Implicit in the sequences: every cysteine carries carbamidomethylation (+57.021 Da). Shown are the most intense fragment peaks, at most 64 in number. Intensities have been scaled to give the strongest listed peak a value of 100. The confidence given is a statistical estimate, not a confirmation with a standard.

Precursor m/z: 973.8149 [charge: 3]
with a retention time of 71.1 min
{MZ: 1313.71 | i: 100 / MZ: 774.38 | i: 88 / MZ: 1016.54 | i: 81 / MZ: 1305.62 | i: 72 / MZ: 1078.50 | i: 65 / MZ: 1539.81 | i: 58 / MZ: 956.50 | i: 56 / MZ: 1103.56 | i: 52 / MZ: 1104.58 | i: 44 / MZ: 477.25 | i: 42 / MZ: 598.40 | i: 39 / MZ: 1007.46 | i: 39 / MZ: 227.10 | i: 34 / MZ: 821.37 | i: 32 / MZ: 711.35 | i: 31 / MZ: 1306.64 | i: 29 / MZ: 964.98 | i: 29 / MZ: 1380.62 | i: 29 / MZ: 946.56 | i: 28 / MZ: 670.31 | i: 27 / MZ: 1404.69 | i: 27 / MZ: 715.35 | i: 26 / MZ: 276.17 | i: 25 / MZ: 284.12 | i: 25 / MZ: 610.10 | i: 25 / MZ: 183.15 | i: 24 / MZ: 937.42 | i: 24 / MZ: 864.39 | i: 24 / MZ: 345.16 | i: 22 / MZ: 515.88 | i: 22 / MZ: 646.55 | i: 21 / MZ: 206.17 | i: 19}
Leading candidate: ALQSHSSPEGKEEPEPLSPELEYIPR
Probability: 60%
Observed mass: 2918.423 Da
Peak labels:
1016.54  y8
1103.56  y9
1313.71  y11
1539.81  y13
711.35  b7
937.42  b9
1380.62  b13
670.31  int. PEGKEE

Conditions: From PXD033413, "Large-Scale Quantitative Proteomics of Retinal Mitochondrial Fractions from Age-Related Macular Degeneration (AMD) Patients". Source organism: Homo sapiens. Recorded for this sample: material: retinal pigment epithelium, organelle-enriched fraction; clinical group: early AMD (Minnesota Grading System stage 2). The protein sample was treated with trypsin for digestion. The mass spectrometer used for acquisition was Orbitrap Fusion Lumos.